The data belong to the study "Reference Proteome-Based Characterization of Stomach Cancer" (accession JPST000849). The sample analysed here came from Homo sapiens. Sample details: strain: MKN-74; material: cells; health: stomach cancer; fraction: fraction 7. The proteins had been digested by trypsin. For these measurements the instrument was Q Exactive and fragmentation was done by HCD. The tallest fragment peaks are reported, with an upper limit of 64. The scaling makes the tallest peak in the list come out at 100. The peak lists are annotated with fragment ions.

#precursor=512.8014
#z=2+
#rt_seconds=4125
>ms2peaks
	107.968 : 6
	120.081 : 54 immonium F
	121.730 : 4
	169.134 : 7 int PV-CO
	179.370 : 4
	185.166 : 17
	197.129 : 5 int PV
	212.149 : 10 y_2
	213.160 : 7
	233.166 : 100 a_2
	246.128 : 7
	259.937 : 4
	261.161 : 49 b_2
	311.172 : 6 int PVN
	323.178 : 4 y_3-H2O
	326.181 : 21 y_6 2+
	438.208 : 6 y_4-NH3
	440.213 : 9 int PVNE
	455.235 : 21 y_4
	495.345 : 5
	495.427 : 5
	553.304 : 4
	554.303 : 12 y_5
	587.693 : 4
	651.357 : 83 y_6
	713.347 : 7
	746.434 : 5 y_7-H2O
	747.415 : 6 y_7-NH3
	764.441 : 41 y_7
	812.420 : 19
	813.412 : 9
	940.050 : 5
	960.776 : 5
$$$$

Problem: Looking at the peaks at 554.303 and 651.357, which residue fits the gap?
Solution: The spacing comes out at 97.054. That corresponds to proline (P), residue mass 97.053.

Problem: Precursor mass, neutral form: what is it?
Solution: Take the m/z, subtract 1.00728, multiply what remains by 2, and you get 1023.588 Da.

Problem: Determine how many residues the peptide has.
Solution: Number of residues: 9.

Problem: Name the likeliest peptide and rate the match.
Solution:
#1 FILPVNEGK[+8.0142] - 99%

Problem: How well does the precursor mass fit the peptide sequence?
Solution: Calc. m/z 512.7995, error +3.7 ppm.

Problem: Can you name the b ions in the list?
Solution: b2.

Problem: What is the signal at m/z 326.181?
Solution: The identity of the m/z 326.181 peak is y_6 2+: the last 6 residues (PVNEGK), charge 2+.